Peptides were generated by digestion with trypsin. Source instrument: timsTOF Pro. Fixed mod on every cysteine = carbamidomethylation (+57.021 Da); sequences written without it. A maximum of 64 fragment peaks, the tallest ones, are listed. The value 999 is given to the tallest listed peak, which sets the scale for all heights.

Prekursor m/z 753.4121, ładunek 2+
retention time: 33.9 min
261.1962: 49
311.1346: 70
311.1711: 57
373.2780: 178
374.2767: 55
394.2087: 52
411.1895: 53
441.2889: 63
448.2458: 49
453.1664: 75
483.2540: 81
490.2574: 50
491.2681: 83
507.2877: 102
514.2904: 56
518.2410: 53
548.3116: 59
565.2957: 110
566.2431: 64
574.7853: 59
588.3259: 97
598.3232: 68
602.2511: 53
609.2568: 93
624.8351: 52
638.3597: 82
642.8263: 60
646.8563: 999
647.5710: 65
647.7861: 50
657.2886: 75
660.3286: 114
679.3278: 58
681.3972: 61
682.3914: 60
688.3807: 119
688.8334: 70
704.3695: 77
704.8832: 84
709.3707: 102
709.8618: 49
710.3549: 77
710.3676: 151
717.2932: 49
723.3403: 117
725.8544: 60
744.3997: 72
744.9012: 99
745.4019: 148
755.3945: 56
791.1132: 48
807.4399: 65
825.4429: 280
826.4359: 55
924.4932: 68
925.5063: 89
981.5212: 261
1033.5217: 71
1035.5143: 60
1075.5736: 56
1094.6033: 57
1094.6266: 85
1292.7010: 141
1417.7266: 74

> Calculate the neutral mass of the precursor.
1504.810 Da, which is the difference m/z − 1.00728 multiplied by 2.

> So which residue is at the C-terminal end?
Residue: lysine (K).

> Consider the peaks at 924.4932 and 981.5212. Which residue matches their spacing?
Observed 57.0280, residue mass 57.0215, matched to glycine (G).

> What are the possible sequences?
VNPTLGVHEADLLK
Estimated probability: 99%
Next best: nothing close

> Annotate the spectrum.
| m/z | ion |
|---|---|
| 646.8563 | y12 2+ |
| 825.4429 | y7 |
| 981.5212 | y9 |
| 373.2780 | y3 |
| 745.4019 | p-NH3 2+ M+1 |
| 1292.7010 | y12 |
| 688.3807 | y6 |
| 565.2957 | b6-NH3 |
| 507.2877 | b5-H2O |
| 744.9012 | p-NH3 2+ |
| 1094.6266 | y10 |
| 491.2681 | y9 2+ |
| 638.3597 | y12-NH3 2+ |
| 453.1664 | int. HEAD |
| 744.3997 | p-H2O 2+ |
| 924.4932 | y8 |
| 598.3232 | y11 2+ |
| 807.4399 | y7-H2O |
| 681.3972 | b7 |
| 311.1711 | b3 |
| 394.2087 | b4-H2O |

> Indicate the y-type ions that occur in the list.
y3, y6, y7, y8, y9, y10, y11 and y12.

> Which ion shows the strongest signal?
The ion observed at m/z 646.8563 is y12 2+. It represents the last 12 residues (PTLGVHEADLLK), charge 2+.

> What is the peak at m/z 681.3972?
That peak, m/z 681.3972, is b7: the first 7 residues (VNPTLGV), charge 1+.